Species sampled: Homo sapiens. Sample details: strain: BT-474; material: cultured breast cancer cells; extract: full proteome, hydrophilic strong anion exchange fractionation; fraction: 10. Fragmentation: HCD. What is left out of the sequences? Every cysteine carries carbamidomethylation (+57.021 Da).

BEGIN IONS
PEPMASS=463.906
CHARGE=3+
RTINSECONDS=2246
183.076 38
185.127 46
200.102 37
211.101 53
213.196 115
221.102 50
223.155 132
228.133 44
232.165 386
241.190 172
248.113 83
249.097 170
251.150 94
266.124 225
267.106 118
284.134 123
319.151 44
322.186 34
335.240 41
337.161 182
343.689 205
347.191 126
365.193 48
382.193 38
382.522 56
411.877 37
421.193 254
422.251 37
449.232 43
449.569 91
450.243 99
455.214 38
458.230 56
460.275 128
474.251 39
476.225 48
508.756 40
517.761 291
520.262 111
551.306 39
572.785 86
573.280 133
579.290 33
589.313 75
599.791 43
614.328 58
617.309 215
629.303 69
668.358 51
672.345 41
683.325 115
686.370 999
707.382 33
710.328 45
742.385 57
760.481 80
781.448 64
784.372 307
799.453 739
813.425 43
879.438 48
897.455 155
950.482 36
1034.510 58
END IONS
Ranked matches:
  (+43.01)-LAQHITYVHQH - 99%
Modifications: carbamylation on the N-terminus; Calculated mass: 1388.6949 Da; Cleavages seen: 9 of 10; Protein match: DNA replication licensing factor MCM7 (MCM7, P33993); Protein's organism: Homo sapiens; Residues whose order the peaks leave open: Q10-H11
Peak labels:
m/z 211.10: y3²⁺
m/z 228.13: b2
m/z 266.12: y2-H2O
m/z 267.11: y2-NH3
m/z 284.13: y2
m/z 337.16: internal AQH
m/z 365.19: internal VHQ
m/z 411.88: y10³⁺
m/z 421.19: y3
m/z 449.23: y7²⁺
m/z 450.24: internal AQHI
m/z 458.23: parent-NH3³⁺
m/z 476.23: b4-NH3
m/z 508.76: y8-H2O²⁺
m/z 517.76: y8²⁺
m/z 520.26: y4
m/z 572.79: y9-H2O²⁺
m/z 573.28: y9-NH3²⁺
m/z 589.31: b5-NH3
m/z 617.31: y10²⁺
m/z 683.33: y5
m/z 707.38: b6
m/z 784.37: y6
m/z 879.44: y7-H2O
m/z 897.46: y7
m/z 1034.51: y8